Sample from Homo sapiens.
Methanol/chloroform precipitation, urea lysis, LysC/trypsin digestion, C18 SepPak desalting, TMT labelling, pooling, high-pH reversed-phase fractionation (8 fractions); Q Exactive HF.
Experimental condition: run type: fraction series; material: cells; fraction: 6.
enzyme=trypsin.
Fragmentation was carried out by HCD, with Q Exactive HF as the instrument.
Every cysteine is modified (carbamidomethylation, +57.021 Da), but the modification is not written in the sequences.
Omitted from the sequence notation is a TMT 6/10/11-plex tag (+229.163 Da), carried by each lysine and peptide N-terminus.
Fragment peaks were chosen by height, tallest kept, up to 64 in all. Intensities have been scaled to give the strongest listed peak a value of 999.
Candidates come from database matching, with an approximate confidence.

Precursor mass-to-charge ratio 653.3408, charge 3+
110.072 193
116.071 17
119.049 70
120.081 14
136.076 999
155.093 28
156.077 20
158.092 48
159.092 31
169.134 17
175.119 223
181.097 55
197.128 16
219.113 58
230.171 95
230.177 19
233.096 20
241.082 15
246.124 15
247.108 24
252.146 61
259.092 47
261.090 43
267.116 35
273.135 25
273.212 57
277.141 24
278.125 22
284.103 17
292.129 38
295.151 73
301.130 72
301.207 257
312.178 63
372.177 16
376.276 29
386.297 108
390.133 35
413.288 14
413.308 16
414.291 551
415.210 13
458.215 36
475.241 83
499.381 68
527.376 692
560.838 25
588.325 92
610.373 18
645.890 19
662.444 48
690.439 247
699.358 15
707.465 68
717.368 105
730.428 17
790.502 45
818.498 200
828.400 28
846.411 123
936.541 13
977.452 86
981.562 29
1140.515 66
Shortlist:
- AIIYQYMEEIYHR (99%)
Mods: only the fixed ones
Formula: C88[13C]4H137N20[15N]O24S
Error: +1.8 ppm
Bonds covered: 12 of 12
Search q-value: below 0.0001
Taxon: Homo sapiens
Precursor neutral mass: 1957.001 Da
Peak assignments: 175.119 y1; 312.178 y2; 475.241 y3; 588.325 y4; 717.368 y5; 846.411 y6; 977.452 y7; 1140.515 y8; 301.207 b1; 414.291 b2; 527.376 b3; 690.439 b4; 818.498 b5; 981.562 b6; 158.092 y1-NH3; 295.151 y2-NH3; 458.215 y3-NH3; 699.358 y5-H2O; 828.400 y6-H2O; 273.212 a1; 386.297 a2; 499.381 a3; 662.444 a4; 790.502 a5; 233.096 internal-ME-CO; 241.082 internal-EE-H2O; 259.092 internal-EE; 261.090 internal-ME; 273.135 internal-YH-CO; 292.129 internal-YQ; 301.130 internal-YH; 372.177 internal-EEI; 390.133 internal-MEE; 110.072 H immonium; 136.076 Y immonium; 230.171 tag ion